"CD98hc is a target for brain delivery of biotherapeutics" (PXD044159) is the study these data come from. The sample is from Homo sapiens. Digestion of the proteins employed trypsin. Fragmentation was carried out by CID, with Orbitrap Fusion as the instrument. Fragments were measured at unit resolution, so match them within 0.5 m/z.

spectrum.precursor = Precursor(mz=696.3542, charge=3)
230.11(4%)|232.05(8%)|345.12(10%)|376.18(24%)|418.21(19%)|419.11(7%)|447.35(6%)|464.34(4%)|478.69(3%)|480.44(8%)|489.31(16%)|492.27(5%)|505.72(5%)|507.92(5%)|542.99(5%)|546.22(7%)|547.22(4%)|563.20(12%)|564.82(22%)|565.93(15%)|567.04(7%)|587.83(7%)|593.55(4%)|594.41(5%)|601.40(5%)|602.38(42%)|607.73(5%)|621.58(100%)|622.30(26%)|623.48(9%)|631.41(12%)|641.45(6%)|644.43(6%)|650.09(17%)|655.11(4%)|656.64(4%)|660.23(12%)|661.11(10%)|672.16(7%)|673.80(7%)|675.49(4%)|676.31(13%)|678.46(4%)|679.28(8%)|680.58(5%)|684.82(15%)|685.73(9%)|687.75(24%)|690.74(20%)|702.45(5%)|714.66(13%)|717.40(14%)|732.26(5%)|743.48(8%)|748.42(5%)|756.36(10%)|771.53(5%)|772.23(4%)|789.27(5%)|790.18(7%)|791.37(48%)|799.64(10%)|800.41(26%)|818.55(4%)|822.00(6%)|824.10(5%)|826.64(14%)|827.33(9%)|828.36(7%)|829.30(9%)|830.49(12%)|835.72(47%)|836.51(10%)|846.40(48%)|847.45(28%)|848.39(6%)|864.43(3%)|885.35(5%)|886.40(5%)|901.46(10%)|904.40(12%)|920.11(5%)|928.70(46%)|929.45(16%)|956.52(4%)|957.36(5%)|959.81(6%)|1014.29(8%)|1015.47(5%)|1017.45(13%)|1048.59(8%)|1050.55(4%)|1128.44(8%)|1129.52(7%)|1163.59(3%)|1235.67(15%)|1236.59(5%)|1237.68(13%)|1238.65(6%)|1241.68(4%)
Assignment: (+229.16)-WVQLEENLGENGAWGR, probability 99%
Calculated mass: 2086.0435 Da
Precursor mass error: -1.3 ppm
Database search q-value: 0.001
Source protein: Band 3 anion transport protein (SLC4A1, P02730)
Position in protein: 81-96
Species: Homo sapiens
Precursor neutral mass: 2086.041 Da
Ion assignments:
621.58,b8^2
846.40,y8
791.37,b12-18^2
835.72,b13^2
928.70,b14^2
847.45,y8+i
690.74,p-18^3
418.21,y3
650.09,b9^2
489.31,y4
826.64,b13-18^2
714.66,b10^2
660.23,y6
756.36,b4
232.05,y2
480.44,y9^2
419.11,y3+i
546.22,y5
789.27,y7
1241.68,b8